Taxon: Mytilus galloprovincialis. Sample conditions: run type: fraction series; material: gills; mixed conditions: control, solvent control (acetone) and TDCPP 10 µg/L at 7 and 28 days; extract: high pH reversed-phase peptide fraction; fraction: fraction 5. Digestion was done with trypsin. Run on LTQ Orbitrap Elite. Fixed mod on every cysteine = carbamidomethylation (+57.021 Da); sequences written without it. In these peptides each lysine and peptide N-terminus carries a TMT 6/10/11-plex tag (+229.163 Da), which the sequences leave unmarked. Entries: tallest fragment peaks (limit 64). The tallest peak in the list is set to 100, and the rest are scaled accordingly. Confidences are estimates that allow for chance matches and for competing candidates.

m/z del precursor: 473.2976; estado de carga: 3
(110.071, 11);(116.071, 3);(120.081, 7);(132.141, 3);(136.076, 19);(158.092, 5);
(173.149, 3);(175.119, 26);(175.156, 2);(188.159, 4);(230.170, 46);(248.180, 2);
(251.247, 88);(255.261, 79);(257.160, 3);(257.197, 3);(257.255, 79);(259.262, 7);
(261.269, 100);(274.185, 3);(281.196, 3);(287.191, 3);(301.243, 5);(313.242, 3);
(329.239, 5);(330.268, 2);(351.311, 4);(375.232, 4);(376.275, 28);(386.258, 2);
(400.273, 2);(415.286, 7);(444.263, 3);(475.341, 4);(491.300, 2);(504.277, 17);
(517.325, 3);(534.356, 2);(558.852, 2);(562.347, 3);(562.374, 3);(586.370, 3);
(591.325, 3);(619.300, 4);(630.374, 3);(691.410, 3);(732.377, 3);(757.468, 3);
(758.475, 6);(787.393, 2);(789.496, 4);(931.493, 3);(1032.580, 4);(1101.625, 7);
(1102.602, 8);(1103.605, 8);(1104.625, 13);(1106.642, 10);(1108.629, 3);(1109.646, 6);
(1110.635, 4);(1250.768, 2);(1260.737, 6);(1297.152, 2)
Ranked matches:
  VKLDETVR (probable)
PTMs: only the fixed ones
Chemical formula: C57[13C]8H114N14[15N]2O18
Monoisotopic mass: 1416.8706 Da
Precursor mass error: +0.3 ppm
Bond coverage: 7 of 7
Protein match: DNA helicase (MGAL_10B081820, A0A8B6G8E2)
Position in protein: 438-445
Observed mass: 1416.871 Da
Fragment annotation:
(110.071, 11) (n/a);(116.071, 3) (n/a);(120.081, 7) (n/a);(132.141, 3) (n/a);(136.076, 19) (n/a);(158.092, 5) (y1-NH3);
(173.149, 3) (n/a);(175.119, 26) (y1);(175.156, 2) (n/a);(188.159, 4) (n/a);(230.170, 46) (intact tag);(248.180, 2) (n/a);
(251.247, 88) (n/a);(255.261, 79) (n/a);(257.160, 3) (y2-NH3);(257.197, 3) (n/a);(257.255, 79) (n/a);(259.262, 7) (n/a);
(261.269, 100) (n/a);(274.185, 3) (y2);(281.196, 3) (n/a);(287.191, 3) (n/a);(301.243, 5) (a1);(313.242, 3) (n/a);
(329.239, 5) (b1);(330.268, 2) (n/a);(351.311, 4) (n/a);(375.232, 4) (y3);(376.275, 28) (n/a);(386.258, 2) (n/a);
(400.273, 2) (n/a);(415.286, 7) (n/a);(444.263, 3) (n/a);(475.341, 4) (n/a);(491.300, 2) (n/a);(504.277, 17) (y4);
(517.325, 3) (n/a);(534.356, 2) (n/a);(558.852, 2) (n/a);(562.347, 3) (n/a);(562.374, 3) (n/a);(586.370, 3) (n/a);
(591.325, 3) (n/a);(619.300, 4) (y5);(630.374, 3) (n/a);(691.410, 3) (n/a);(732.377, 3) (y6);(757.468, 3) (n/a);
(758.475, 6) (n/a);(787.393, 2) (n/a);(789.496, 4) (n/a);(931.493, 3) (n/a);(1032.580, 4) (n/a);(1101.625, 7) (n/a);
(1102.602, 8) (n/a);(1103.605, 8) (n/a);(1104.625, 13) (n/a);(1106.642, 10) (n/a);(1108.629, 3) (n/a);(1109.646, 6) (n/a);
(1110.635, 4) (n/a);(1250.768, 2) (n/a);(1260.737, 6) (n/a);(1297.152, 2) (n/a)